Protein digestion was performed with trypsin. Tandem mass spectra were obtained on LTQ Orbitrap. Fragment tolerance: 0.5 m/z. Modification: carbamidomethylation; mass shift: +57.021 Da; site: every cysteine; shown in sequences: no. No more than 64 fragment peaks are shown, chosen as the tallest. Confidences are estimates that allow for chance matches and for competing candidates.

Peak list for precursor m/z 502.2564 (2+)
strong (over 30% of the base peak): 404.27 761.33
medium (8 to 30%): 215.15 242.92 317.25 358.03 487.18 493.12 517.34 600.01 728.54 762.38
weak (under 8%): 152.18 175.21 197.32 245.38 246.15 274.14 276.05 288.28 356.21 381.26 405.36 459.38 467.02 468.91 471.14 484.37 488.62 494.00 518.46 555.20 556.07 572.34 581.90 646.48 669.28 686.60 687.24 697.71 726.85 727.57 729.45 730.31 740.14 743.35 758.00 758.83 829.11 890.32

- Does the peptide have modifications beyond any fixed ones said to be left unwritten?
  None to report.

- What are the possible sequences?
  1. LEDELSAAR (0.99)

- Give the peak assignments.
  y2 at 246.15, y3 at 317.25, y4 at 404.27, y5 at 517.34, y6 at 646.48, y7 at 761.33, y8 at 890.32, b2 at 242.92, b3 at 358.03, b4 at 487.18, b5 at 600.01, b6 at 687.24, y7-H2O at 743.35, a2 at 215.15, p-H2O++ at 493.12, y4 iso1 at 405.36, y5 iso1 at 518.46, y7 iso1 at 762.38

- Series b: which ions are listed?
  b2, b3, b4, b5 and b6.

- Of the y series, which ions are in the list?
  y2, y3, y4, y5, y6, y7 and y8.